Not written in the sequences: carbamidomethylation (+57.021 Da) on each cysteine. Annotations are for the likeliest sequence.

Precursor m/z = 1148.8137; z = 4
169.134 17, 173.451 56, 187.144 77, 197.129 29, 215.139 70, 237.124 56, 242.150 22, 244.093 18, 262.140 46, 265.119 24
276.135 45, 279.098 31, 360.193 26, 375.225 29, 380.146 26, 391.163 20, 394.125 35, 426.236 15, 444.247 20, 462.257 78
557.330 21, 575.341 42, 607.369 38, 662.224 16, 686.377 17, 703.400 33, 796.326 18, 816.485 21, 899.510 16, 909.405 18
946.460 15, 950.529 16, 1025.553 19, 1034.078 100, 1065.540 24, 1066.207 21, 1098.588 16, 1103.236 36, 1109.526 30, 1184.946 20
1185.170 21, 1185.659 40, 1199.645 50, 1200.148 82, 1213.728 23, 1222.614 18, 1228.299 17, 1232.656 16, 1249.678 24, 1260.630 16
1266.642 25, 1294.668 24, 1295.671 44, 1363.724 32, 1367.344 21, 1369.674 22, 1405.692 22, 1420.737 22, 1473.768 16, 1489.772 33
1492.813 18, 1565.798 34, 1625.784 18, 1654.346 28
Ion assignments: {"y2": 262.140, "y3": 375.225, "y4": 462.257, "y5": 575.341, "y6": 703.400, "y7": 816.485, "y10": 1213.728, "y10²⁺": 607.369, "y15²⁺": 899.510, "y18²⁺": 1034.078, "y21²⁺": 1199.645, "y25²⁺": 1420.737, "y31³⁺": 1184.946, "b2": 215.139, "y4-H2O": 444.247, "y6-NH3": 686.377, "b2-H2O": 197.129, "b3-H2O": 360.193, "a2": 187.144, "internal TY-CO": 237.124, "internal LQ": 242.150, "internal NE": 244.093, "internal TY": 265.119, "internal YD": 279.098, "internal TYD": 380.146, "internal NEF": 391.163, "internal YDD": 394.125, "y21²⁺ iso1": 1200.148}
Top hit: LTYDDSTNEFVITDHDNNVTTEPATQEVLDRLQIQLSLDK at M+1
Posterior probability: 35%
Also possible: LTYDDSTNEFVITDHDN[+0.9840]NVTTEPATQEVLDRLQIQLSLDK (confidence 25%); LTYDDSTNEFVITDHDNN[+0.9840]VTTEPATQEVLDRLQIQLSLDK (confidence 15%); LTYDDSTN[+0.9840]EFVITDHDNNVTTEPATQEVLDRLQIQLSLDK (confidence 5%)
Precursor neutral mass: 4591.226 Da (M+1 peak)

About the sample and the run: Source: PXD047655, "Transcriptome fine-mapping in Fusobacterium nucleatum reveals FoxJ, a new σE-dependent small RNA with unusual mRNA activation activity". The sample under study is from Fusobacterium nucleatum subsp. nucleatum ATCC 23726. Conditions of this sample: strain: ATCC 23726; material: cells; genome: NZ_CP028109.1. Protein digestion was performed with trypsin. The measurements used Orbitrap Fusion as the mass spectrometer and HCD for fragmentation.